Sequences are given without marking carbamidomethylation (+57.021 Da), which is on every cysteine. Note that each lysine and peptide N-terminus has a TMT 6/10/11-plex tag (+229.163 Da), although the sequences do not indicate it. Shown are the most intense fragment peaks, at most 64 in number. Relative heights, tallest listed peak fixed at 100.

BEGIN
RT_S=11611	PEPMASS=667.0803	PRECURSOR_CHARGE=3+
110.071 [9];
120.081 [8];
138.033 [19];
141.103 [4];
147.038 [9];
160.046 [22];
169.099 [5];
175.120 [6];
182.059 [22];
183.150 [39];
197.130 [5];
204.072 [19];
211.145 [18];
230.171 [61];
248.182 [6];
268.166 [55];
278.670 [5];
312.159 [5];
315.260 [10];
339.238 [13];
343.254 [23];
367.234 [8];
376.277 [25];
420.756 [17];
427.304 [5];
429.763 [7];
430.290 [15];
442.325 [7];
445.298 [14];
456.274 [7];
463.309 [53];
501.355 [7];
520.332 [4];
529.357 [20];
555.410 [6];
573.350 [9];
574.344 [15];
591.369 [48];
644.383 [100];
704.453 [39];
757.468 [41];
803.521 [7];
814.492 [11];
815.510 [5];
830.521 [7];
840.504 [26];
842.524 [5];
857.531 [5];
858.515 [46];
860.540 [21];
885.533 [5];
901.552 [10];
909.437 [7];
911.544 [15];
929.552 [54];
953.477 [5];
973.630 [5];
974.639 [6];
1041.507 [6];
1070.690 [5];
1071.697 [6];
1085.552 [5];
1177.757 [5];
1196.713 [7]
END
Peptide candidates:
* LSVDLTAPLGVLQSK (99%)
PTMs: only the fixed ones | Calculated mass: 1998.2131 Da | Precursor error: +3.0 ppm | Intensity explained: 74% | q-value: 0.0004 | Protein: Myb-binding protein 1A (Mybbp1a, Q7TPV4) | Location: 1098-1112 | Measured neutral mass: 1998.219 Da
Annotation: 376.277 is y1, 463.309 is y2, 591.369 is y3, 704.453 is y4, 803.521 is y5, 860.540 is y6, 973.630 is y7, 343.254 is b1, 430.290 is b2, 529.357 is b3, 644.383 is b4, 757.468 is b5, 858.515 is b6, 929.552 is b7, 1196.713 is b10, 445.298 is y2-H2O, 574.344 is y3-NH3, 840.504 is b6-H2O, 911.544 is b7-H2O, 315.260 is a1, 830.521 is a6, 901.552 is a7, 141.103 is int(AP-CO), 169.099 is int(AP), 183.150 is int(PL-CO), 211.145 is int(PL), 268.166 is int(PLG), 367.234 is int(PLGV), 230.171 is intact tag, 974.639 is y7 M+1

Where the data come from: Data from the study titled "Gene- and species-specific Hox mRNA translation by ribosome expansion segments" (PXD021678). In terms of species, the sample is from Mus musculus. Sample details: strain: C3H/10T1/2; material: cell lysate; extract: 4xS1m aptamer RNA pulldown, RNase A eluate. The digestion used trypsin. Data were collected with HCD fragmentation on LTQ Orbitrap Elite.